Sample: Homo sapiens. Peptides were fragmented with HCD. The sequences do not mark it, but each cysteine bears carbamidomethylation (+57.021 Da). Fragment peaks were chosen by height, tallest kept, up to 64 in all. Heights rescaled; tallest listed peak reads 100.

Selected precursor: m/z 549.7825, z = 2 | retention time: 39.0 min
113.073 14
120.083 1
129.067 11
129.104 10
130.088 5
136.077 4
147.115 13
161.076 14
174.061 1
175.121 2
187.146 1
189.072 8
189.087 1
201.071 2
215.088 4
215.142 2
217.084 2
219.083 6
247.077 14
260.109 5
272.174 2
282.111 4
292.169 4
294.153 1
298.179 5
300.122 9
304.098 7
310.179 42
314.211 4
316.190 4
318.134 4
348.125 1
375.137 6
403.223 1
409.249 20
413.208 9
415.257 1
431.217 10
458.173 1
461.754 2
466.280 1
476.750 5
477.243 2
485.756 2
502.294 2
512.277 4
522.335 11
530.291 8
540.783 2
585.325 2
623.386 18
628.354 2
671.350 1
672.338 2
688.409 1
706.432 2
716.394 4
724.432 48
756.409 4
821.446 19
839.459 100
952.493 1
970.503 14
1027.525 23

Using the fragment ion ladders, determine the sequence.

The precursor at m/z 549.7825, charge 2+, has a neutral mass of 1097.550 Da.

y series (read from the C-terminus; start 19.018, water plus a proton):
y1 147.115: +128.097 = K
y2 310.179: +163.064 = Y
y3 409.249: +99.070 = V
y4 522.335: +113.086 = L/I
y5 623.386: +101.051 = T
y6 724.432: +101.046 = T
y7 839.459: +115.027 = D
y8 970.503: +131.044 = M
y9 1027.525: +57.022 = G
Taking the last y ion from MH+ leaves 71.03 = A

Starting from a proton (1.007), the b series reads from the N-terminus:
b? 129.067: +128.060 = a gap that may be Q, or A + G (this step gives no order)
b? 260.109: +131.042 = M
b? 375.137: +115.028 = D

Calculated mass 1097.543 Da; matched peptide AGMDTTLVYK. The mass differences alone cannot distinguish L from I.

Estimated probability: 99%
Fragment matches: y1+ +K (147.12); y2+ +Y (310.18); y3+ +V (409.25); y4+ +L (522.34); y5+ +T (623.39); y6+ +T (724.43); y7+ +D (839.46); y8+ +M (970.50); y8++ (485.76); y9+ +G (1027.53); b2+ +AG (129.07); b3+ +M (260.11); b4+ +D (375.14); y1-H2O+ (129.10); y1-NH3+ (130.09); y2-H2O+ (292.17); y7-H2O+ (821.45); y8-H2O+ (952.49); y8-H2O++ (476.75); y8-NH3++ (477.24); b5-H2O+ (458.17); prec-H2O++ (540.78); int GM-CO (161.08); int TL-CO (187.15); int GM (189.07); int TL (215.14); int DT (217.08); int MD-CO (219.08); int MD (247.08); int TTL-H2O (298.18); int DTT-H2O (300.12); int GMD (304.10); int TLV (314.21); int TTL (316.19); int DTT (318.13); int MDT (348.13); int TTLV (415.26); int DTTL (431.22); imm Y (136.08)